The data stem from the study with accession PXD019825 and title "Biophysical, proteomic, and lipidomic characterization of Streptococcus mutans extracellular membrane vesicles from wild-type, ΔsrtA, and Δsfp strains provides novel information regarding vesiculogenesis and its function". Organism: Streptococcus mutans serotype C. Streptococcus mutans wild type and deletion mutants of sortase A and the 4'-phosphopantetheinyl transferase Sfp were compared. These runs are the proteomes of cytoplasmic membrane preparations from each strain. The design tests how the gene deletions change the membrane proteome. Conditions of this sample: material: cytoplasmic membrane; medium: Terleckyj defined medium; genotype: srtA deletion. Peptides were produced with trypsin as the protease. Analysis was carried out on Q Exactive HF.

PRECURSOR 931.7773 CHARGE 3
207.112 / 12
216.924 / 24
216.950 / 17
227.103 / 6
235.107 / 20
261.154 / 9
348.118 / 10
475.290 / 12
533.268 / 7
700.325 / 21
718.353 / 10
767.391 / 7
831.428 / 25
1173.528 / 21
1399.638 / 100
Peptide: AYVQAGAGIVYDSVPENEYYETINK
Certainty: fairly confident
Molecular formula: C126H185N29O43
Matched intensity: 83%
Observed mass: 2792.310 Da
Identified fragments: 207.11: a2 | 227.10: internal-PE | 235.11: b2 | 261.15: y2 | 475.29: y4 | 533.27: b5 | 700.33: y11++ | 718.35: b8 | 767.39: y6 | 831.43: b9 | 1173.53: y9 | 1399.64: y11